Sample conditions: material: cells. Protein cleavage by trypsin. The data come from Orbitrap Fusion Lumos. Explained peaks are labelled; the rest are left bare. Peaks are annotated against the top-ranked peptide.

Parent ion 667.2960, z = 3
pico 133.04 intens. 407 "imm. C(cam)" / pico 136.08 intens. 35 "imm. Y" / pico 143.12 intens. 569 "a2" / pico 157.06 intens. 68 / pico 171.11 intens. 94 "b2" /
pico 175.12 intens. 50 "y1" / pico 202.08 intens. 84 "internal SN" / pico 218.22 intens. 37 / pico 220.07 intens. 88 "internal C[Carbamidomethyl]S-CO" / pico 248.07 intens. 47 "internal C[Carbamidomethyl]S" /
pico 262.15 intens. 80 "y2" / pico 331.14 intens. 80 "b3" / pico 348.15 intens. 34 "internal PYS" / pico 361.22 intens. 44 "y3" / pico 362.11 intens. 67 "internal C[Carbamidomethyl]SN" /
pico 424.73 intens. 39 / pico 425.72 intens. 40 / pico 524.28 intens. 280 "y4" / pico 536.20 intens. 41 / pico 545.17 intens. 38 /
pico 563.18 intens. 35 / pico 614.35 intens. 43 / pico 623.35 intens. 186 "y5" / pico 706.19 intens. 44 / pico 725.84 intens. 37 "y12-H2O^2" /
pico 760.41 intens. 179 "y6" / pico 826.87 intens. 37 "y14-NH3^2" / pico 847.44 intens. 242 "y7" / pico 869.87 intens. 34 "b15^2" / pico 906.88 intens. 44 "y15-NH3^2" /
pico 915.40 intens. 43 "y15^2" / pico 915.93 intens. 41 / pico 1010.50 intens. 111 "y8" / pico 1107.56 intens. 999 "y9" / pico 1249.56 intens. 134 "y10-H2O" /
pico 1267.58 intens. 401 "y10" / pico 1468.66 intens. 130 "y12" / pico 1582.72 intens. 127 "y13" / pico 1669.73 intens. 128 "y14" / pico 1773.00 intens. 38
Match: GIC[Carbamidomethyl]SNSNC[Carbamidomethyl]PYSHVYVSR (prob. 0.99)
Mods: carbamidomethylation on C3 and carbamidomethylation on C8
Molecular formula: C83H126N26O28S2
Calculated mass: 1998.8676 Da
Precursor mass error: -0.7 ppm
Measured neutral mass: 1998.866 Da